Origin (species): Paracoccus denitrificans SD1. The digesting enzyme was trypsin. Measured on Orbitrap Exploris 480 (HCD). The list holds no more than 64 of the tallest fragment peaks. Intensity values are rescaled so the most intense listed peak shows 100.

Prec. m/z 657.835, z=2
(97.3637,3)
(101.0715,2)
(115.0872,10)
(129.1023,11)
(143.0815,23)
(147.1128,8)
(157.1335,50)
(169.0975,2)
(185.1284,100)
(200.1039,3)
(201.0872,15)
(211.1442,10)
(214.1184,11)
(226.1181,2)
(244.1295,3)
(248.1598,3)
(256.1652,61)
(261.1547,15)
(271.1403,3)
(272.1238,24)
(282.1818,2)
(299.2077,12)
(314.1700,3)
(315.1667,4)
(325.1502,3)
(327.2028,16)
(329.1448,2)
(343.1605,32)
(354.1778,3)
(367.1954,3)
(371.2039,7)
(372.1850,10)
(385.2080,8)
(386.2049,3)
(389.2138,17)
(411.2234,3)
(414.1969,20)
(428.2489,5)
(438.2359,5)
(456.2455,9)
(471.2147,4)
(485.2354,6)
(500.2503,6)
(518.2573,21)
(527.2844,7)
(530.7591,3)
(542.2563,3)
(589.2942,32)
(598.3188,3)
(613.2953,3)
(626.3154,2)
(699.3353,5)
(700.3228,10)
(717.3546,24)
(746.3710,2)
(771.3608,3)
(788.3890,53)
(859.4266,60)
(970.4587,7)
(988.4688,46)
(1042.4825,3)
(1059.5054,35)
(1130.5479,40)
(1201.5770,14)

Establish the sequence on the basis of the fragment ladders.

The precursor at m/z 657.835 with charge 2+ has a neutral mass of 1313.655 Da.

Reading the y ions from the C-terminus, with water plus a proton (19.018) as the start:
y1 147.1128: +128.0950 = K
y2 261.1547: +114.0419 = N
y3 389.2138: +128.0591 = Q
y4 518.2573: +129.0435 = E
y5 589.2942: +71.0369 = A
y6 717.3546: +128.0604 = Q
y7 788.3890: +71.0344 = A
y8 859.4266: +71.0376 = A
y9 988.4688: +129.0422 = E
y10 1059.5054: +71.0366 = A
y11 1130.5479: +71.0425 = A
y12 1201.5770: +71.0291 = A
Difference between MH+ and the last y ion: 113.09 = L/I

The b ions, taken from the N-terminus, build up from a proton (1.007):
b2 185.1284: +184.1211 = perhaps A + L/I (order unknown)
b3 256.1652: +71.0368 = A
b4 327.2028: +71.0376 = A
b5 456.2455: +129.0427 = E
b6 527.2844: +71.0389 = A
b7 598.3188: +71.0344 = A

The peptide IAAAEAAQAEQNK is the match, with a theoretical mass of 1313.658 Da. The mass differences alone cannot distinguish L from I.

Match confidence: secure, 99%
Fragment annotation: 101.0715 immonium Q, 115.0872 int. AA-CO, 129.1023 y(1)-H2O, 143.0815 int. AA, 147.1128 y(1), 157.1335 a(2), 185.1284 b(2), 200.1039 int. AQ, 201.0872 int. AE, 214.1184 int. AAA, 244.1295 y(2)-NH3, 256.1652 b(3), 261.1547 y(2), 271.1403 int. AAQ, 272.1238 int. AAE, 299.2077 a(4), 327.2028 b(4), 329.1448 int. QAE, 343.1605 int. AAAE, 371.2039 y(3)-H2O, 372.1850 y(3)-NH3, 389.2138 y(3), 428.2489 a(5), 438.2359 b(5)-H2O, 456.2455 b(5), 500.2503 y(4)-H2O, 518.2573 y(4), 527.2844 b(6), 589.2942 y(5), 598.3188 b(7), 699.3353 y(6)-H2O, 700.3228 y(6)-NH3, 717.3546 y(6), 771.3608 y(7)-NH3, 788.3890 y(7), 859.4266 y(8), 970.4587 y(9)-H2O, 988.4688 y(9), 1042.4825 y(10)-NH3, 1059.5054 y(10), 1130.5479 y(11), 1201.5770 y(12)